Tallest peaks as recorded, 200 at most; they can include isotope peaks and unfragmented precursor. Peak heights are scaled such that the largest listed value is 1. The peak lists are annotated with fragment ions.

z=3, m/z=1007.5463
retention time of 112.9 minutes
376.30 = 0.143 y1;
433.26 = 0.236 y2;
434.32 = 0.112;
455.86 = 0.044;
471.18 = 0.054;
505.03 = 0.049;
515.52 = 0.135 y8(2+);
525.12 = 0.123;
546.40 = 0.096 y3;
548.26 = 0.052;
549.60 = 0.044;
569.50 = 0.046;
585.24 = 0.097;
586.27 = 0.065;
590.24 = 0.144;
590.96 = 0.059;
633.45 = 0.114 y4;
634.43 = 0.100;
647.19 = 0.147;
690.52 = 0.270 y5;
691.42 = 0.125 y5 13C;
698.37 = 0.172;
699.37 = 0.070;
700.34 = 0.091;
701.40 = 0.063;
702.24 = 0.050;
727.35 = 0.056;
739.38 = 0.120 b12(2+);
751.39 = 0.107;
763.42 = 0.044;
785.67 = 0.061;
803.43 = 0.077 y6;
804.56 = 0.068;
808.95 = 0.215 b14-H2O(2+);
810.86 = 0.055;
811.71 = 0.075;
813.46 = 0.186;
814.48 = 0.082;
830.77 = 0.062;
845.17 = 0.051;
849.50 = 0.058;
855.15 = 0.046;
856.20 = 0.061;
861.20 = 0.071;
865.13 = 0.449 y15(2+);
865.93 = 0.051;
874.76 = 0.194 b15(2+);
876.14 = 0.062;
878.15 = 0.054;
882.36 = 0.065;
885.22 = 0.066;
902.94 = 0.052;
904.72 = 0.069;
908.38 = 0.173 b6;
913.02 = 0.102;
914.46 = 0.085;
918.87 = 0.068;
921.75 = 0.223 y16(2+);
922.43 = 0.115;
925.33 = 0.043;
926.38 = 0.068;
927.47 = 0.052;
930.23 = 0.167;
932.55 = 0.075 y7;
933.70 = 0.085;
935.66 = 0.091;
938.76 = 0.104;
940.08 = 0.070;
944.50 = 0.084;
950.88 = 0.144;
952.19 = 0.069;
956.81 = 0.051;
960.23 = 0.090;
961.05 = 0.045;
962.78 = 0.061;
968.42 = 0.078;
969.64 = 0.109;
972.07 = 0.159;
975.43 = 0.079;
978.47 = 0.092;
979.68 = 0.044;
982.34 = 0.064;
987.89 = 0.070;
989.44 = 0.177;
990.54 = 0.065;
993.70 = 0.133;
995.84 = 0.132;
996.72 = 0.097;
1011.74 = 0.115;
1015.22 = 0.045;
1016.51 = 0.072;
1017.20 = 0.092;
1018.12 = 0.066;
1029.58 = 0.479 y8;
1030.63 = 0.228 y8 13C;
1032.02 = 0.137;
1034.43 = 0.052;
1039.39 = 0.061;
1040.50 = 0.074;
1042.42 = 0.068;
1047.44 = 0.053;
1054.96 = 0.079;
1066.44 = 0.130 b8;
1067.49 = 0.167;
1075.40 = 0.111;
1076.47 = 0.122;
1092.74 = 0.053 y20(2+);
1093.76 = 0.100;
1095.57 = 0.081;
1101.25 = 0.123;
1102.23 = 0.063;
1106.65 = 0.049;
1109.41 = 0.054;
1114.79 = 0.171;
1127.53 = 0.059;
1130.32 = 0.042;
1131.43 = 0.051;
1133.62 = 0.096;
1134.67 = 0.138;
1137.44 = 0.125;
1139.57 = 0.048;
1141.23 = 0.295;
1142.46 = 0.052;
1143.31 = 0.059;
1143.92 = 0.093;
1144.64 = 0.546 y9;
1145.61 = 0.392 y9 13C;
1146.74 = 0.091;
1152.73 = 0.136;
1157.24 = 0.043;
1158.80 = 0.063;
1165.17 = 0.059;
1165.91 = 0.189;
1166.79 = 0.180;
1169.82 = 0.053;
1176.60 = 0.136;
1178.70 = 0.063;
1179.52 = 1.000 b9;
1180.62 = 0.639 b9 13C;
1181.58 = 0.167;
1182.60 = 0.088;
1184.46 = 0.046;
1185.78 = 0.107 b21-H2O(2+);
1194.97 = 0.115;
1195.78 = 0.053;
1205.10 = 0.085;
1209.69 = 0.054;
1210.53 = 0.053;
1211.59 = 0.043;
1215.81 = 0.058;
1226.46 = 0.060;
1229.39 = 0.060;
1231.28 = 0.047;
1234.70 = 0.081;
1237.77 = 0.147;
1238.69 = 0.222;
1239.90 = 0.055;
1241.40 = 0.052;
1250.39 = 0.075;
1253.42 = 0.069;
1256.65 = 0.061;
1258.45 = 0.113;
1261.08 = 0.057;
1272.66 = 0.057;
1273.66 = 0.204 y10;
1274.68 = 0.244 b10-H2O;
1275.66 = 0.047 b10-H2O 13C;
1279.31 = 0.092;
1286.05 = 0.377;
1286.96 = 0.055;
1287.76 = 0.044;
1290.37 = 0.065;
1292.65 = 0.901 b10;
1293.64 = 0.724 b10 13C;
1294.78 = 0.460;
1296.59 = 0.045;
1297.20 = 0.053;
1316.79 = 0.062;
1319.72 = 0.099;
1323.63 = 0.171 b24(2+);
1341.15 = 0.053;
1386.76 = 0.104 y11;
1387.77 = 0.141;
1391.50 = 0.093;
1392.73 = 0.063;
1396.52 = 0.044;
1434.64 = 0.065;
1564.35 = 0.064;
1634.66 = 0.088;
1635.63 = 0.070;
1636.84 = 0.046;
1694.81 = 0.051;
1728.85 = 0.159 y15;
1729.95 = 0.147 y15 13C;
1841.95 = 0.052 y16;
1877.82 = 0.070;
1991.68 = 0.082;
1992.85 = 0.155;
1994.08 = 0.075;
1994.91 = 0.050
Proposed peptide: (+229.16)-YDLESASAILPSSALEDPELGSLGK(+229.16) - very high
Modified residues: a TMT 6/10/11-plex tag on the N-terminus and a TMT 6/10/11-plex tag on K25 | Chemical formula: C128[13C]8H220N28[15N]2O46 | Monoisotopic mass: 3019.6007 Da | Mass error: +5.4 ppm | Bond coverage: 17 of 24 | Protein: Rab11 family-interacting protein 5 (Rab11fip5, Q8R361) | Location: 203-227 | Taxon: Mus musculus | Measured neutral mass: 3019.617 Da | Order not fixed by the main ion series: Y1-S5, S7-A8, P11-S12, S13-A14

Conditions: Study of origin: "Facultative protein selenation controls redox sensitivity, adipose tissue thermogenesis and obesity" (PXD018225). The sample was sourced from Mus musculus. The protein sample was treated with trypsin for digestion. Run on LTQ Orbitrap Velos, fragmented with CID. Fragments were measured at unit resolution, so match them within 0.5 m/z.